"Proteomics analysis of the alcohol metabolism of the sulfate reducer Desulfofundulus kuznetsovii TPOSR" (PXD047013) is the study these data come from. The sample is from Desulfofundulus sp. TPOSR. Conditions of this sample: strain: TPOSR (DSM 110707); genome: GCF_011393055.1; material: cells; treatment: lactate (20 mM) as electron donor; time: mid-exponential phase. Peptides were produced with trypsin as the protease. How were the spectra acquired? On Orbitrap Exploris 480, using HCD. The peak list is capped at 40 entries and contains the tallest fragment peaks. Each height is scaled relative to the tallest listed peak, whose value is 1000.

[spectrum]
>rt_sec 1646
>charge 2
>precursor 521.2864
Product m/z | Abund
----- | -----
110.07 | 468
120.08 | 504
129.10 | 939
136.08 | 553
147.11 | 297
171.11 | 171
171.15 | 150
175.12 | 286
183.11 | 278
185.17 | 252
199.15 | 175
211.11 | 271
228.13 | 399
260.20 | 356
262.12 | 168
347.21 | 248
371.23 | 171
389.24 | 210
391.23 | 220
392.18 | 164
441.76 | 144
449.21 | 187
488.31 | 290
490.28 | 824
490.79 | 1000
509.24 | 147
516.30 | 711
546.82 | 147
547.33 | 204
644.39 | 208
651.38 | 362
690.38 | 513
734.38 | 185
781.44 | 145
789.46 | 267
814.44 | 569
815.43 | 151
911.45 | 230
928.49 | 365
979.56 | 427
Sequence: LNYYVELK
Assignment confidence: 99%
Competing matches: n/a
Modified residues: none
Mass error: +3.8 ppm
Intensity explained: 39%
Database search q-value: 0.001
Measured neutral mass: 1040.558 Da
Residues the ladder does not order: none
Peak identities: y1+ (147.11), y2+ (260.20), y3+ (389.24), y4+ (488.31), y5+ (651.38), y6+ (814.44), y7+ (928.49), b2+ (228.13), y1-H2O+ (129.10), y3-H2O+ (371.23), y7-NH3+ (911.45), b2-NH3+ (211.11), internal YVE (392.18), imm Y (136.08)
Probable second peptide in the scan: KIYGLDVVVIPTHKPMIR (4+, m/z 520.56): y1+ (175.12), y4+ (516.30), y5+ (644.39), b6+ (690.38), b7+ (789.46), y8+ (979.56)